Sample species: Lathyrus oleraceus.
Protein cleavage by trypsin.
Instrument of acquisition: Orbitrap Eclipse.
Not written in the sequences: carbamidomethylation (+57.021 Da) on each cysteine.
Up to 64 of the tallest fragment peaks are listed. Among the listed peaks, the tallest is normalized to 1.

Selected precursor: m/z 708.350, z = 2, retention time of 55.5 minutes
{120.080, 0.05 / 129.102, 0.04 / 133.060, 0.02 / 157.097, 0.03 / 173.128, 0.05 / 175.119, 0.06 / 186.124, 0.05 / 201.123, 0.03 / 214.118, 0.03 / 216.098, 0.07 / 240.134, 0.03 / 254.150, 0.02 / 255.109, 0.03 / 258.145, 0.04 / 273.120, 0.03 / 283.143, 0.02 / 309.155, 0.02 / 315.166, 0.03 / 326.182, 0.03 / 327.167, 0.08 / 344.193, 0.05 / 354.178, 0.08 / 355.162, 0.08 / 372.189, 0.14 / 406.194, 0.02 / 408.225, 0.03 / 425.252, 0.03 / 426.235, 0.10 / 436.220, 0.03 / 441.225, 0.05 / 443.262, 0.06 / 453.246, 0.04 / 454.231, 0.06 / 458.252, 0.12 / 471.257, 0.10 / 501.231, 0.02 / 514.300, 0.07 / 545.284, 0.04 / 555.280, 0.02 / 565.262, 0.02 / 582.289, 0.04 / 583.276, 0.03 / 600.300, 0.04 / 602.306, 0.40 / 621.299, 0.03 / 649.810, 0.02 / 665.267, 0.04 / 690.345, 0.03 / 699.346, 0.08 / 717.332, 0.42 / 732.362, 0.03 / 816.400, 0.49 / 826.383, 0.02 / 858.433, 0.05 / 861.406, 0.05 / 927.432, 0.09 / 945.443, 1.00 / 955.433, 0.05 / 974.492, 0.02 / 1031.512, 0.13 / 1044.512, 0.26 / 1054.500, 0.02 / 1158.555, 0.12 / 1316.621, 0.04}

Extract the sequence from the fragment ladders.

The uncharged mass of the precursor at m/z 708.350 (2+) is 1414.685 Da.

The y ladder begins at 19.018 (water plus a proton) and is read from the C-terminus:
y1 175.119: +156.101 = R
y3 458.252: +283.133 = possibly P + W (order not shown)
y4 545.284: +87.032 = S
y5 602.306: +57.022 = G
y6 717.332: +115.026 = D
y7 816.400: +99.068 = V
y8 945.443: +129.043 = E
y9 1044.512: +99.069 = V
y10 1158.555: +114.043 = N
y12 1316.621: +158.066 = possibly A + S, or G + T (order not shown)
Delta (MH+ - last y): 99.07 = V

Series: b; read from: N-terminus; start: a proton (1.007):
b? 157.097: +156.090 = possibly R, or G + V (order not shown)
b? 258.145: +101.048 = T
b? 372.189: +114.044 = N
b? 471.257: +99.068 = V
b? 600.300: +129.043 = E

Given the precursor mass, the b ion at 157.097 and the y ion at 1316.621 break bonds that are 57.02 apart: G

Putting the steps together: VGTNVEVDGS{283.133}R. This is not a full sequence.

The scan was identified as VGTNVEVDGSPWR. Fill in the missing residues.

283.133 = PW (calculated 283.132)
Total: 1414.684 Da calculated, 1414.685 Da from the precursor.

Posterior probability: 99%
Peak identities: a2 129.102, b2 157.097, y1 175.119, int NV-CO 186.124, int NV 214.118, int TN 216.098, b3-H2O 240.134, int GTN-H2O 255.109, b3 258.145, int GTN 273.120, int TNV 315.166, a4 344.193, b4-H2O 354.178, b4-NH3 355.162, b4 372.189, y3-NH3 441.225, a5 443.262, b5-H2O 453.246, b5-NH3 454.231, y3 458.252, b5 471.257, y4 545.284, b6-H2O 582.289, b6-NH3 583.276, b6 600.300, y5 602.306, y11-H2O++ 621.299, y12-H2O++ 649.810, prec-H2O++ 699.346, y6 717.332, y7 816.400, y8-H2O 927.432, y8 945.443, y9 1044.512, y10 1158.555, y12 1316.621